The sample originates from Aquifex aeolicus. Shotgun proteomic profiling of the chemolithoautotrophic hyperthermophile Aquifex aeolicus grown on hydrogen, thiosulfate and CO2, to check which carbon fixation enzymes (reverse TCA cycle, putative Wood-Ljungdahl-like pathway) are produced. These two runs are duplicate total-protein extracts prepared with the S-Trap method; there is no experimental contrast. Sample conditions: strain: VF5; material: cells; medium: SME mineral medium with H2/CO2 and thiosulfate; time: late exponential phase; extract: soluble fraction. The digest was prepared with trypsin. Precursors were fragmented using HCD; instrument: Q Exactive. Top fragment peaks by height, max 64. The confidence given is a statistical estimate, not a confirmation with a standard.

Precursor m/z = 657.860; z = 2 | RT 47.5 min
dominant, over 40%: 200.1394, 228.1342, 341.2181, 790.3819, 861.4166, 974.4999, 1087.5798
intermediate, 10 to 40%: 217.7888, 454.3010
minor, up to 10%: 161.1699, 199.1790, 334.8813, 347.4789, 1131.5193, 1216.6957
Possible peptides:
* [Carbamidomethyl]-AVLIAGGTANNTR (low, 40%)
Neutral mass: 1313.705 Da
Fragment matches: 200.1394: a2, 228.1342: b2, 341.2181: b3, 454.3010: b4, 790.3819: y8, 861.4166: y9, 974.4999: y10, 1087.5798: y11